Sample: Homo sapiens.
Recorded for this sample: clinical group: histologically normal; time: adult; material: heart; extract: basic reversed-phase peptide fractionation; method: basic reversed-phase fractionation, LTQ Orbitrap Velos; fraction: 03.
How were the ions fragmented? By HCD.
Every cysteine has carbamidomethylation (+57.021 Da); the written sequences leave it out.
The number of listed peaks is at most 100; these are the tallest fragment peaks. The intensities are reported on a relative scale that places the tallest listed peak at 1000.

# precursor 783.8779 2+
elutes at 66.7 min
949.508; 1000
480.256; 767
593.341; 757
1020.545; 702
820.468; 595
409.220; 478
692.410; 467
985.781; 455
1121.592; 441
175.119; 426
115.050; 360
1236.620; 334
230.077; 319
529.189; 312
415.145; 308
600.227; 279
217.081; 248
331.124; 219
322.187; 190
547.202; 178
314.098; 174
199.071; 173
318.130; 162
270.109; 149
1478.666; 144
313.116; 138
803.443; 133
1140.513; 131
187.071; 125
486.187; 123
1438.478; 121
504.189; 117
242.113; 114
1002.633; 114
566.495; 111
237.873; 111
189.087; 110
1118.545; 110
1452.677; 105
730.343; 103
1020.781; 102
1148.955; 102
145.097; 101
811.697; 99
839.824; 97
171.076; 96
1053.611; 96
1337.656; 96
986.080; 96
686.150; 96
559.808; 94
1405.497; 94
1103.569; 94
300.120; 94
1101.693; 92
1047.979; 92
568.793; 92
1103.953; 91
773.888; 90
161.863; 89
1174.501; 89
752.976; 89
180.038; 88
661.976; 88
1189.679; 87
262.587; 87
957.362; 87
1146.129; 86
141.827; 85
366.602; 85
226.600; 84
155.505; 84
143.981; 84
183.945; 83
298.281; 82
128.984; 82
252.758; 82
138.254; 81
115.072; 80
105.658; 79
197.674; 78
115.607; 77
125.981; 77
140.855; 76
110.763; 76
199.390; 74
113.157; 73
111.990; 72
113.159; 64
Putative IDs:
* [Carbamyl]-ADTDTAEQVIASFR [99%]
Elemental formula: C65H103N19O26
Mass error: +5.8 ppm
Matched intensity: 58%
Order not shown by the fragments: none
Ions assigned: 115.050 b1 | 175.119 y1 | 189.087 internal DT-CO | 199.071 internal DT-H2O | 217.081 internal DT | 230.077 b2 | 300.120 internal TDT-H2O | 313.116 b3-H2O | 318.130 internal TDT | 322.187 y2 | 331.124 b3 | 409.220 y3 | 480.256 y4 | 529.189 b5-H2O | 547.202 b5 | 593.341 y5 | 600.227 b6-H2O | 692.410 y6 | 803.443 y7-NH3 | 820.468 y7 | 949.508 y8 | 1020.545 y9 | 1121.592 y10 | 1140.513 b11-H2O | 1236.620 y11 | 1337.656 y12